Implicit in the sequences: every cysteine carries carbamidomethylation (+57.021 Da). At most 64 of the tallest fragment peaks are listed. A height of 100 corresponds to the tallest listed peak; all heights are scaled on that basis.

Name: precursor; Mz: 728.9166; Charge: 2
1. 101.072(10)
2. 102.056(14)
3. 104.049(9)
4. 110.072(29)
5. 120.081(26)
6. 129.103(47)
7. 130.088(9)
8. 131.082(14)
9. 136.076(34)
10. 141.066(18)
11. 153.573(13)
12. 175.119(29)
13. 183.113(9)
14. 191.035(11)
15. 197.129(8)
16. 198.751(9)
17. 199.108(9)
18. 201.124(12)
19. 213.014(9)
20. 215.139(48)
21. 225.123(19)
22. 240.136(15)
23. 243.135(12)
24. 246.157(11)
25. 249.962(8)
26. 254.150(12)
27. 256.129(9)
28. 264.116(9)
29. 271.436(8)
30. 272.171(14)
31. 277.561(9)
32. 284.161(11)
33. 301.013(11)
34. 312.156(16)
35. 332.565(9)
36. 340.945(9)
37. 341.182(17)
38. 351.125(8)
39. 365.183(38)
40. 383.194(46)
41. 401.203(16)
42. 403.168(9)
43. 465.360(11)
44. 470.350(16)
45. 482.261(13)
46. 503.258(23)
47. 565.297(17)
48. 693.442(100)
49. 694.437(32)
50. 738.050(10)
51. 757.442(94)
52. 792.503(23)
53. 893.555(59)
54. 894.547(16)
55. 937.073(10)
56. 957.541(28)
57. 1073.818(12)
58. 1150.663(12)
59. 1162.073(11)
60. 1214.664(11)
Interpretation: ELGTVTVPIKM[Oxidation]PR
Confidence in the match: very high
Mods: oxidation on M11 | Theoretical neutral mass: 1455.8119 Da | Mass error: +4.6 ppm | Share of listed intensity explained: 42% | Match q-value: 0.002 | Organism: Nitrospira moscoviensis | Precursor neutral mass: 1455.819 Da | Order not fixed by the main ion series: E1-L2, G3-T4, T6-V7, P8-M11
Peaks accounted for: y1 = 175.119 | y2 = 272.171 | y6 = 757.442 | y8 = 957.541 | b2 = 243.135 | b4 = 401.203 | y6-CH4SO = 693.442 | y8-CH4SO = 893.555 | b2-H2O = 225.123 | b4-H2O = 383.194 | b5-H2O = 482.261 | a1 = 102.056 | a2 = 215.139

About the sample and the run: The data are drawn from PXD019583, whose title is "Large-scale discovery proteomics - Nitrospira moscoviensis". Sample origin: Nitrospira moscoviensis. Cleavage enzyme: trypsin. For these measurements the instrument was Q Exactive.